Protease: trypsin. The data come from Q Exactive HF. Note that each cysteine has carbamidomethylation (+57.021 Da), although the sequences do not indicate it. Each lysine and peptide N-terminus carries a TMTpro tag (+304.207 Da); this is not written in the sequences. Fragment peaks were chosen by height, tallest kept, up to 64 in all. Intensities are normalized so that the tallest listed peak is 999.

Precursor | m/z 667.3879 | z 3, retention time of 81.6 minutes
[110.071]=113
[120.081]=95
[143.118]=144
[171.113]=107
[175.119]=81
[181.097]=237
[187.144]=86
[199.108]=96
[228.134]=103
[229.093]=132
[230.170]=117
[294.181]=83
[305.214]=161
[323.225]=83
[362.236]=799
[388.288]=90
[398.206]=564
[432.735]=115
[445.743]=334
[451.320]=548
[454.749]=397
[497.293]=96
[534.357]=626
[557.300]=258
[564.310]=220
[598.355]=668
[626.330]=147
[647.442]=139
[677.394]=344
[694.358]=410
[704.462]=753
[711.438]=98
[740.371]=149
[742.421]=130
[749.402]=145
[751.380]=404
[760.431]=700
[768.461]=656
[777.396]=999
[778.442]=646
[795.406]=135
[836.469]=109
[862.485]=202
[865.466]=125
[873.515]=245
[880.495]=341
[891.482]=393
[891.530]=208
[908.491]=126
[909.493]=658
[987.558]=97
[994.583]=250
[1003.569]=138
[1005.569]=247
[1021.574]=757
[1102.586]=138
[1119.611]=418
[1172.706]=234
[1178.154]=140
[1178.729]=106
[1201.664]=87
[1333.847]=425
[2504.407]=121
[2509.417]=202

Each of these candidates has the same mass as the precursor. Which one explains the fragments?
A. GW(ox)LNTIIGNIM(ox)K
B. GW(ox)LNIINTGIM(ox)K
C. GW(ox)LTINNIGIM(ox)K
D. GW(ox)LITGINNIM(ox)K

Answer: C, GW(ox)LTINNIGIM(ox)K.

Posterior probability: 0.90
What each peak is: 305.214 is tag ion; 362.236 is b1; 451.320 is y1; 534.357 is y2-64; 564.310 is b2; 598.355 is y2; 647.442 is y3-64; 677.394 is b3; 704.462 is y4-64; 711.438 is y3; 760.431 is b4-18; 768.461 is y4; 778.442 is b4; 873.515 is b5-18; 891.530 is b5; 987.558 is b6-18; 1005.569 is b6; 1102.586 is b7-17; 1119.611 is b7